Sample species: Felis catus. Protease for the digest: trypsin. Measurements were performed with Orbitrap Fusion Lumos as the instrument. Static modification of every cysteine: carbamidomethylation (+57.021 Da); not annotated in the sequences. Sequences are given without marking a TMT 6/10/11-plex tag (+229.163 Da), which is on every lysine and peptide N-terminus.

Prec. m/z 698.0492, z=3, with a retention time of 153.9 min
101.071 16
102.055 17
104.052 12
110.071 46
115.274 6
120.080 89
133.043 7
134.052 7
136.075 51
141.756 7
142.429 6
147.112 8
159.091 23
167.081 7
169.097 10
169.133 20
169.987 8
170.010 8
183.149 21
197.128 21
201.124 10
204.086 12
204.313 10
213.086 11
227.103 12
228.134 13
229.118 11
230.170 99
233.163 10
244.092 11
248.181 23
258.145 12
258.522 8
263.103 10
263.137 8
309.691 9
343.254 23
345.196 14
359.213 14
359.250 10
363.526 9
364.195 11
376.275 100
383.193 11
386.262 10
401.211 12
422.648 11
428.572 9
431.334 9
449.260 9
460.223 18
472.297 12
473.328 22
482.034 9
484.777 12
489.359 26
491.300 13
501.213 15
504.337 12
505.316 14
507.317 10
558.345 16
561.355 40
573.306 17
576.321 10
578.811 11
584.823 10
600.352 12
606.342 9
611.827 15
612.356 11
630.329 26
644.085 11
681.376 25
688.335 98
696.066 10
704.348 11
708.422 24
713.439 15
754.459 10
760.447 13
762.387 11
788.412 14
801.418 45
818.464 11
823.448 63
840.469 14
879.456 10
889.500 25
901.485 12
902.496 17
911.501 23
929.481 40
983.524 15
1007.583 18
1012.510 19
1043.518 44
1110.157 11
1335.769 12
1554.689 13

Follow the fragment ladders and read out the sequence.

The neutral mass calculated from the precursor m/z 698.0492 and charge 3+ is 2091.126 Da.

With water plus a proton (19.018) as the starting point, the y ladder from the C-terminus reads:
y1 376.275: +357.257 = K(+229.16)
y2 504.337: +128.062 = Q
y3 561.355: +57.018 = G
y4 708.422: +147.067 = F
y5 823.448: +115.026 = D
The last y ion falls 1268.69 short of MH+, which corresponds to residues left unassigned

Here is the b series, read from the N-terminus and starting from a proton (1.007):
b1 345.196: +344.189 = D with the terminal +229.16
b2 460.223: +115.027 = D
b3 573.306: +113.083 = L/I
b4 688.335: +115.029 = D
b5 801.418: +113.083 = L/I
b6 929.481: +128.063 = Q
b7 1043.518: +114.037 = N

b 1043.518 plus y 823.448 differs from the neutral mass plus two protons by 226.17 = a mass that would fit L/I + L/I

Together the steps give DDLDLQN[gap 226.17]DFGQK, with each open stretch written as its mass. Read L as L or I.

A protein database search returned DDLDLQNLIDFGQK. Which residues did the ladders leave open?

The gap of 226.17 is LI, calculated 226.168.
Total: 2091.125 Da calculated, 2091.126 Da from the precursor.

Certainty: confident
Fragment annotation: 101.071 Imm-Q, 120.080 Imm-F, 230.170 tag ion, 345.196 b1, 359.250 y1-NH3, 376.275 y1, 460.223 b2, 504.337 y2, 561.355 y3, 573.306 b3, 688.335 b4, 708.422 y4, 801.418 b5, 823.448 y5, 901.485 a6, 929.481 b6, 1043.518 b7